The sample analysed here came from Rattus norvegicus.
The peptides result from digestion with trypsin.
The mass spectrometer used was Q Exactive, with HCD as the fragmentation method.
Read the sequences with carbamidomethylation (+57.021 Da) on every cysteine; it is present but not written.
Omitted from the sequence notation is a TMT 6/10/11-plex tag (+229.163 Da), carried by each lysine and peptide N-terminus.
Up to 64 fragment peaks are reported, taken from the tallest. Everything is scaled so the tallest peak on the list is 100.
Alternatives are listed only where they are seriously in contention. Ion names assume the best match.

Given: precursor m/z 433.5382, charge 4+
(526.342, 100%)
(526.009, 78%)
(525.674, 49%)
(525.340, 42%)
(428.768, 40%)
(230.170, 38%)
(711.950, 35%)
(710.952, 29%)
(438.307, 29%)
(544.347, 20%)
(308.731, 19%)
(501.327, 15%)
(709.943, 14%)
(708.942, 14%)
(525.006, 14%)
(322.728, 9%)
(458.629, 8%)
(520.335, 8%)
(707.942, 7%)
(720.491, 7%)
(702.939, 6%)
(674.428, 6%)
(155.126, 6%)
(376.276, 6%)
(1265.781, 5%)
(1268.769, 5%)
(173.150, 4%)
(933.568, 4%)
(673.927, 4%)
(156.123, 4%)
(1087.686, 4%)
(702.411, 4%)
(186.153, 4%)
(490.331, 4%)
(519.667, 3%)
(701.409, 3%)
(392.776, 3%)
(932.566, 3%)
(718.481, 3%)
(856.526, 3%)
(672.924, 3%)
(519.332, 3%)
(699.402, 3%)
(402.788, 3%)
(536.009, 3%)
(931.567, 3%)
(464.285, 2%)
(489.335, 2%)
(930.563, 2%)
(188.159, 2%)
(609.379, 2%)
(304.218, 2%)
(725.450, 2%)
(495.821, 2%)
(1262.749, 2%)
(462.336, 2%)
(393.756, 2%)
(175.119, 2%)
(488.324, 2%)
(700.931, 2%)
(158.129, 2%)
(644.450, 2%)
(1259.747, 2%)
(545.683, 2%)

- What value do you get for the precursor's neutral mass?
  The neutral mass is 1730.124 Da, from (m/z − 1.00728) × 4.

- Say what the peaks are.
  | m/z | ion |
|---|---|
| 376.276 | y1 |
| 402.788 | y3 2+ |
| 438.307 | y4 2+ |
| 495.821 | y5 2+ |
| 1087.686 | y6 |
| 544.347 | y6 2+ |
| 644.450 | b2 |
| 322.728 | b2 2+ |
| 856.526 | b4 |
| 428.768 | b4 2+ |
| 464.285 | b5 2+ |
| 230.170 | cleaved tag |

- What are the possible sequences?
  GKPDAAKK
P(correct): 0.99